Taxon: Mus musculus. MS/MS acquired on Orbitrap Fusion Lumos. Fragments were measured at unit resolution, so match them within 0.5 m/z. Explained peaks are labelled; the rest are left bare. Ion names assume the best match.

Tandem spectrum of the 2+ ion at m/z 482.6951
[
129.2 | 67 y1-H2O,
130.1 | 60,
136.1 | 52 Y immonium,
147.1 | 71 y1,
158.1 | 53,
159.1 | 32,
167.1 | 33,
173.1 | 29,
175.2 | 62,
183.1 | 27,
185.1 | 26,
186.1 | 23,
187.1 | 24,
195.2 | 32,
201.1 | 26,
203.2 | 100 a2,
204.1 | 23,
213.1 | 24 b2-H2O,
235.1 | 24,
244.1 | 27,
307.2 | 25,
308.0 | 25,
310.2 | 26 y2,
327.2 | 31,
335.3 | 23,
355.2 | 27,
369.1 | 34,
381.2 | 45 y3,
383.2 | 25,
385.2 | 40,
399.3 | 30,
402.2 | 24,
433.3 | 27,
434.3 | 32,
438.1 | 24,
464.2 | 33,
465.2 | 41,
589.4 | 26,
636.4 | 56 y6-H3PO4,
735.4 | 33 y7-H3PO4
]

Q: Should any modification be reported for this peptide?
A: Yes. What should be reported: phosphorylation on S3.

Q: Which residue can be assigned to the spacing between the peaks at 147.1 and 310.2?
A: The interval measures 163.1 and matches tyrosine (Y), residue mass 163.1.

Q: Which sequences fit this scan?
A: MVS[+79.9663]ADAYK (almost certain)

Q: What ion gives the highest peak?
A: It is a2 at m/z 203.2: the first 2 residues (MV), charge 1+, minus CO.

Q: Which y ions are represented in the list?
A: y1, y2 and y3.

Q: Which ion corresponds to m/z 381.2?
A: m/z 381.2 corresponds to y3, i.e. the last 3 residues (AYK), charge 1+.